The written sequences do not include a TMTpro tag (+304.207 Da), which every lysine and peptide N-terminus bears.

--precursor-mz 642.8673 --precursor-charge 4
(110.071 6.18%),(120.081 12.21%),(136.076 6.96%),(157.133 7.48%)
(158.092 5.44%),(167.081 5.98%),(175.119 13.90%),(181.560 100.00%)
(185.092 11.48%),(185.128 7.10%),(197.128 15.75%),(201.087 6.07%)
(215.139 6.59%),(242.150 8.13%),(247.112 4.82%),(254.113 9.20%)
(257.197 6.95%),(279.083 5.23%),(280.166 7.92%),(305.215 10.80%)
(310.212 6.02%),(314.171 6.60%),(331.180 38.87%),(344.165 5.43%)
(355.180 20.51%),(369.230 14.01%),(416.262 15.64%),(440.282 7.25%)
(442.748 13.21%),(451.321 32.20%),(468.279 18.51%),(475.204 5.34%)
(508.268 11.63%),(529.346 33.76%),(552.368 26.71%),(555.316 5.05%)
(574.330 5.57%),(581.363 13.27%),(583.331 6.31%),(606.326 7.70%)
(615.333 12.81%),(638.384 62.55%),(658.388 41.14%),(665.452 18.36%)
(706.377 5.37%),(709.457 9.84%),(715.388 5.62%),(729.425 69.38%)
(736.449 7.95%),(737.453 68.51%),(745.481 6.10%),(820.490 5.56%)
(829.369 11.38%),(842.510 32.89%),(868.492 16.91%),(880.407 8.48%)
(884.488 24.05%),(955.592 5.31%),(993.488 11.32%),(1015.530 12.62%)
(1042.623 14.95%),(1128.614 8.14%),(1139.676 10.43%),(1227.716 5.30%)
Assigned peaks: {"175.119": "y1+", "416.262": "y3+", "529.346": "y4+", "658.388": "y5+", "729.425": "y6+", "842.510": "y7+", "955.592": "y8+", "1042.623": "y9+", "1139.676": "y10+", "468.279": "b1+", "581.363": "b2+", "638.384": "b3+", "737.453": "b4+", "884.488": "b5+", "1015.530": "b6+", "1128.614": "b7+", "158.092": "y1-NH3+", "820.490": "b5-CH4SO+", "440.282": "a1+", "709.457": "a4+", "157.133": "LA-CO internal", "167.081": "SP-H2O internal", "185.092": "SP internal", "185.128": "LA internal", "197.128": "LT-H2O internal", "201.087": "AE internal", "215.139": "LT internal", "242.150": "LQ internal", "247.112": "VM[+15.9949] internal", "279.083": "M[+15.9949]M internal", "314.171": "LAE internal", "136.076": "imm. Y", "305.215": "whole tag"}
Suggested sequence: YIGVM[+15.9949]MLTLSPSILAELQLR [fairly confident, 85%]; or YIGVMM[+15.9949]LTLSPSILAELQLR [doubtful, 10%]
PTMs: oxidation on M5 | Calculated monoisotopic mass: 2567.4391 Da | Bonds covered: 16 of 19 | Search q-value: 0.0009 | Species: Homo sapiens | Neutral mass: 2567.440 Da

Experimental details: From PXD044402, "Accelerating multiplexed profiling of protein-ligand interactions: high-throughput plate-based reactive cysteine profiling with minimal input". Organism: Homo sapiens. Recorded for this sample: strain: HEK293T; material: cell lysate; extract: DBIA-labelled cysteine peptides, streptavidin enrichment. The enzyme used for digestion was trypsin. Acquired on Orbitrap Eclipse with HCD.